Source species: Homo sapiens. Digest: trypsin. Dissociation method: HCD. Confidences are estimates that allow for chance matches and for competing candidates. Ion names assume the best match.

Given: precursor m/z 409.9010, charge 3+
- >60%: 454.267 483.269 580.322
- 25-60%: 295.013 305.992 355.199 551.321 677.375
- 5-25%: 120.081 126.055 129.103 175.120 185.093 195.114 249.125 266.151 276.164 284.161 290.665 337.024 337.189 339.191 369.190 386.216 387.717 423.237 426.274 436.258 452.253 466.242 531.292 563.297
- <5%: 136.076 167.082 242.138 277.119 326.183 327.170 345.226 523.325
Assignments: y1+ +R at 175.120, y3+ +PN at 386.216, y4+ +P at 483.269, y4++ at 242.138, y5+ +P at 580.322, y5++ at 290.665, y6+ +P at 677.375, y6++ at 339.191, y7++ +P at 387.717, b2+ +PS at 185.093, b3+ +V at 284.161, b4+ +A at 355.199, b5+ +V at 454.267, b6+ +P at 551.321, y3-NH3+ at 369.190, y4-NH3+ at 466.242, y5-NH3+ at 563.297, b2-H2O+ at 167.082, b3-H2O+ at 266.151, b4-H2O+ at 337.189, b5-H2O+ at 436.258, a5+ at 426.274, a6+ at 523.325, int PP at 195.114
Sequence: PSVAVPPPPPNR (confidence 99%)
Mods: none
Chemical formula: C56H90N16O15
Precursor error: +3.3 ppm
Species: Homo sapiens